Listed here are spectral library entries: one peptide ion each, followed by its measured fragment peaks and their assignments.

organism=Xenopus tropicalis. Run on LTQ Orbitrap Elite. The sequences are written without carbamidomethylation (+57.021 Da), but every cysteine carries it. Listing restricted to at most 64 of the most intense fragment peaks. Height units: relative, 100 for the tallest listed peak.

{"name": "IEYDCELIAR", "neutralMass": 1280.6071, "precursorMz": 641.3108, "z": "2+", "mz_values": [91.055,97.420,101.071,102.055,110.071,120.081,129.102,130.086,131.118,133.043,135.353,136.076,147.112,175.119,197.128,201.123,207.113,215.139,235.107,242.149,243.134,246.131,246.156,247.108,248.160,251.103,256.165,258.107,265.118,275.103,279.098,290.080,298.097,310.176,342.215,359.239,390.128,403.163,405.108,439.126,472.324,518.188,545.249,568.167,587.349,601.366,624.372,678.419,681.250,688.393,701.344,702.329,761.397,787.462,788.361,828.472,876.422,1021.479,1022.458,1039.486,1040.287,1046.576,1150.512,1168.529], "intensity_values": [2,3,8,11,8,5,17,5,2,10,2,61,9,17,5,2,7,83,2,3,54,2,14,2,2,6,2,2,7,2,7,2,5,2,2,14,2,3,2,2,24,6,3,2,2,15,2,2,3,3,2,2,52,3,3,2,51,2,2,100,3,3,8,26], "ann": ["","","","imm(E)","","","","","","imm(C(cam))","","imm(Y)","","y1+","","","","a2+","","","b2+","","y2+","","","internal-YD-CO","","","","","internal-YD","internal-CE","","","y3-NH3+","y3+","","internal-CEL","internal-DCE","internal-YDC","y4+","internal-DCEL","","internal-EYDC","","y5+","","","b5+","","","","y6+","","","","y7+","y8-H2O+","y8-NH3+","y8+","","","y9-H2O+","y9+"]}
How sure: confident

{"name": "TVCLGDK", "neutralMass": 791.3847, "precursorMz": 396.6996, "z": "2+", "mz_values": [56.050,70.065,72.081,74.061,84.045,84.081,86.097,87.056,88.039,101.071,104.053,110.071,128.107,129.102,130.086,133.043,136.075,143.117,147.112,155.117,170.092,173.128,183.112,201.123,246.127,260.106,262.138,267.097,274.121,319.160,331.143,432.243,446.171,546.277,574.261,575.250,576.245,592.274,691.336], "intensity_values": [2,2,13,14,6,7,11,3,3,8,3,2,4,16,4,8,3,3,12,3,1,100,3,13,14,1,4,3,6,18,3,11,6,1,1,5,1,38,4], "ann": ["","","imm(V)","a1+","","imm(K-NH3)","imm(L/I)","","imm(D)","","","","","y1-H2O+","y1-NH3+","imm(C(cam))","","","y1+","","","a2+","b2-H2O+","b2+","internal-CL-CO","internal-VC","y2+","","internal-CL","y3+","internal-CLG","y4+","internal-CLGD","","y5-H2O+","y5-NH3+","y5-NH3+ iso1","y5+","y6+"]}
How sure: confident

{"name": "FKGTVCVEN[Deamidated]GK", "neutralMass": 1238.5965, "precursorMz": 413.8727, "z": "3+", "mz_values": [86.096,88.039,101.071,101.107,102.055,110.071,116.016,120.081,129.102,130.049,130.065,130.086,131.081,133.043,136.075,141.102,147.112,159.077,159.091,181.097,183.147,186.123,201.124,204.133,215.084,217.082,221.644,227.066,230.649,232.110,235.118,235.640,240.133,241.082,244.154,253.159,258.143,260.105,276.171,287.667,301.150,313.188,315.165,319.159,355.069,395.172,396.224,412.179,416.225,418.170,430.193,434.235,448.201,509.315,515.292,529.259,533.307,547.271,550.331,675.326,693.335,707.299], "intensity_values": [16,4,7,4,20,13,7,71,92,3,5,24,3,61,13,4,35,5,15,5,3,15,3,100,11,4,3,6,4,21,6,5,14,4,6,29,4,11,6,4,12,3,13,69,11,4,4,3,6,4,48,11,45,5,4,9,18,35,5,4,6,13], "ann": ["","","","imm(K)","imm(E)","","","imm(F)","y1-H2O+","","","y1-NH3+","internal-GT-CO","imm(C(cam))","","","y1+","internal-GT","","","","y2-H2O+","internal-TV","y2+","","","","","","internal-VC-CO","","","internal-GTV-H2O","","","","internal-GTV","internal-VC","b2+","","y3-H2O+","","","y3+","","y7-NH3++","","","b4-H2O+","internal-GTVC","y4-H2O+","b4+","y4+","","b5-H2O+","y5-H2O+","b5+","y5+","","b6-H2O+","b6+","y6+"]}
How sure: confident